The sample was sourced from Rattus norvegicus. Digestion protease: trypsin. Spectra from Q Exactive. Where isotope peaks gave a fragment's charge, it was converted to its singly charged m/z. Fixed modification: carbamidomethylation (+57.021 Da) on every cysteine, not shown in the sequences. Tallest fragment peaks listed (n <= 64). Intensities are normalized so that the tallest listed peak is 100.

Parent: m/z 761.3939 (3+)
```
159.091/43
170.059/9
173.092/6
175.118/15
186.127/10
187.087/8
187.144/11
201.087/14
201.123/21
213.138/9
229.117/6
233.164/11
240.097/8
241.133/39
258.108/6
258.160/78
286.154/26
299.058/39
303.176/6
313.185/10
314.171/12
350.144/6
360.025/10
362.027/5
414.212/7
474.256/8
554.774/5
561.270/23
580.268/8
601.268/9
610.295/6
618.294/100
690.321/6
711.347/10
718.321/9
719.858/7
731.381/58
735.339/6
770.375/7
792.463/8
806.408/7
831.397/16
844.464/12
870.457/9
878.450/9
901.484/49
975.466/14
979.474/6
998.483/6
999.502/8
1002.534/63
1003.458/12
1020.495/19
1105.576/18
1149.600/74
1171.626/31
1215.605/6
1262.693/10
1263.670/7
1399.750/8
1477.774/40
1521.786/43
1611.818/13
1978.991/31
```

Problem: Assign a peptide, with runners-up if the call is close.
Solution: WVQEKPDHLFTGLIGGTNNR, probability 0.99

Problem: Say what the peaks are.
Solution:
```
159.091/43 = imm W
170.059/9 = n/a
173.092/6 = n/a
175.118/15 = y1
186.127/10 = n/a
187.087/8 = n/a
187.144/11 = n/a
201.087/14 = n/a
201.123/21 = n/a
213.138/9 = n/a
229.117/6 = n/a
233.164/11 = n/a
240.097/8 = internal QE-H2O
241.133/39 = n/a
258.108/6 = internal QE
258.160/78 = a2
286.154/26 = b2
299.058/39 = n/a
303.176/6 = n/a
313.185/10 = n/a
314.171/12 = n/a
350.144/6 = internal PDH
360.025/10 = n/a
362.027/5 = n/a
414.212/7 = b3
474.256/8 = n/a
554.774/5 = n/a
561.270/23 = y5
580.268/8 = n/a
601.268/9 = y6-NH3
610.295/6 = internal PDHLF
618.294/100 = y6
690.321/6 = n/a
711.347/10 = b12-NH3++
718.321/9 = n/a
719.858/7 = b12++
731.381/58 = y7
735.339/6 = n/a
770.375/7 = n/a
792.463/8 = n/a
806.408/7 = y15++
831.397/16 = n/a
844.464/12 = y8
870.457/9 = y16++
878.450/9 = n/a
901.484/49 = y9
975.466/14 = n/a
979.474/6 = n/a
998.483/6 = n/a
999.502/8 = n/a
1002.534/63 = y10
1003.458/12 = b8-NH3
1020.495/19 = b8
1105.576/18 = n/a
1149.600/74 = y11
1171.626/31 = n/a
1215.605/6 = n/a
1262.693/10 = y12
1263.670/7 = n/a
1399.750/8 = y13
1477.774/40 = n/a
1521.786/43 = n/a
1611.818/13 = y15
1978.991/31 = y18-H2O
```

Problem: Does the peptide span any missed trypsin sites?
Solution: It has none.

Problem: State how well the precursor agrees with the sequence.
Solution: The deviation from the calculated m/z of 761.3941 is -0.2 ppm.

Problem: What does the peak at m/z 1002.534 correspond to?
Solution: m/z 1002.534 represents y10, namely the last 10 residues (TGLIGGTNNR), charge 1+.

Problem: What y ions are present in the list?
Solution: y1, y5, y6, y7, y8, y9, y10, y11, y12, y13, y15 and y16.